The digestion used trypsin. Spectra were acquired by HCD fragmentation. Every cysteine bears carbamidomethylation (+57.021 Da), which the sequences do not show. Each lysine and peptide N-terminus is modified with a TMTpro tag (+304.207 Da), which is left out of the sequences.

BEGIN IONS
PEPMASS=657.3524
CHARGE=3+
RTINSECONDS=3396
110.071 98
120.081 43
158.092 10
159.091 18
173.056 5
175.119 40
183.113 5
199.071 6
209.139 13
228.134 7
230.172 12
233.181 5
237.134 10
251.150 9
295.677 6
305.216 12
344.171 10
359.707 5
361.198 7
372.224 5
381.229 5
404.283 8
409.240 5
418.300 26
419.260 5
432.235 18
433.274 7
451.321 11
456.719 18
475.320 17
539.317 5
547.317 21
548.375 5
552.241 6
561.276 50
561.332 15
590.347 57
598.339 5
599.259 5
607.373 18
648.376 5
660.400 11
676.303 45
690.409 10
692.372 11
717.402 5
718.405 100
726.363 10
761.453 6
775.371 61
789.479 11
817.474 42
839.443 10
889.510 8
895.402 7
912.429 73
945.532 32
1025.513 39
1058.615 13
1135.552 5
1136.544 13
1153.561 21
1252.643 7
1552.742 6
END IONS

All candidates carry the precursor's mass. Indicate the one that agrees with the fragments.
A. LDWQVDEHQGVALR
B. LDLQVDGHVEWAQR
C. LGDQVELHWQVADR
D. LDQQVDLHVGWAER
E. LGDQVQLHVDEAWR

(E)
Counting the matched b and y ions gives 3 for A, 3 for B, 9 for C, 4 for D and 19 for E.

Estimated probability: 0.99
Assigned peaks: 175.119 y1 +R, 361.198 y2 +W, 432.235 y3 +A, 561.276 y4 +E, 676.303 y5 +D, 775.371 y6 +V, 912.429 y7 +H, 456.719 y7^2+, 1025.513 y8 +L, 1252.643 y10 +VQ, 1552.742 y13 +GDQ, 418.300 b1 +L, 475.320 b2 +G, 590.347 b3 +D, 718.405 b4 +Q, 817.474 b5 +V, 945.532 b6 +Q, 1058.615 b7 +L, 598.339 b8^2+ +H, 158.092 y1-NH3, 344.171 y2-NH3, 895.402 y7-NH3, 1136.544 y9-NH3, 690.409 a4, 789.479 a5, 173.056 GD internal, 209.139 HV-CO internal, 228.134 QV internal, 237.134 HV internal, 251.150 LH internal, 110.071 imm H, 159.091 imm W, 305.216 tag ion